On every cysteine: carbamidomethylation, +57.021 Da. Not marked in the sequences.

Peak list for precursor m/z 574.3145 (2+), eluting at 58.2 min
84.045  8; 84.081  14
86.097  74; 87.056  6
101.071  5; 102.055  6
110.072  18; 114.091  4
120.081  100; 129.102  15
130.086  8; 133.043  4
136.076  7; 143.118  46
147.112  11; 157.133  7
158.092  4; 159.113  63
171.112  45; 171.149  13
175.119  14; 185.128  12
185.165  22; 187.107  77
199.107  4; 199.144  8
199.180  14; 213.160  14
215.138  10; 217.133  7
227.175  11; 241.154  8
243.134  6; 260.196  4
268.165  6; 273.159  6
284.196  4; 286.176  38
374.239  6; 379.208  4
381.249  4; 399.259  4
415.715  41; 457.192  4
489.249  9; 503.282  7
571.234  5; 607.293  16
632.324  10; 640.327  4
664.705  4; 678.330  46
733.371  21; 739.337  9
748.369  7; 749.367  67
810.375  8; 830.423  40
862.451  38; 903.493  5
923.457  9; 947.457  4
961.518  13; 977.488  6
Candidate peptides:
- SVVLAANNFGR, 99%
Modifications: none; Molecular formula: C50H82N16O15; Mass error: -0.1 ppm; Bond coverage: 7 of 10; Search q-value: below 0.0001; From protein: NAD(P) transhydrogenase, mitochondrial (nnt, A0A8P4GE10); Residues: 204-214; Species: Dicentrarchus labrax; Precursor neutral mass: 1146.614 Da
Identified fragments: 86.097 [immonium L/I]; 87.056 [immonium N]; 120.081 [immonium F]; 157.133 [int(LA-CO)]; 158.092 [y1-NH3]; 159.113 [a2]; 171.149 [int(VV-CO)]; 175.119 [y1]; 185.128 [int(LA)]; 185.165 [int(VL-CO)]; 187.107 [b2]; 199.144 [int(VV)]; 213.160 [int(VL)]; 268.165 [b3-H2O]; 284.196 [int(VLA)]; 286.176 [b3]; 379.208 [y3]; 381.249 [b4-H2O]; 399.259 [b4]; 607.293 [y5]; 678.330 [y6]; 749.367 [y7]; 862.451 [y8]; 961.518 [y9]

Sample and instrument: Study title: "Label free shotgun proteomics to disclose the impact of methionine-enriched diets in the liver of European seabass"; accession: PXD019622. The sample was prepared from Dicentrarchus labrax. The sample: material: liver; time: 85 days of feeding. The sample was digested using trypsin. Acquisition was done on Q Exactive.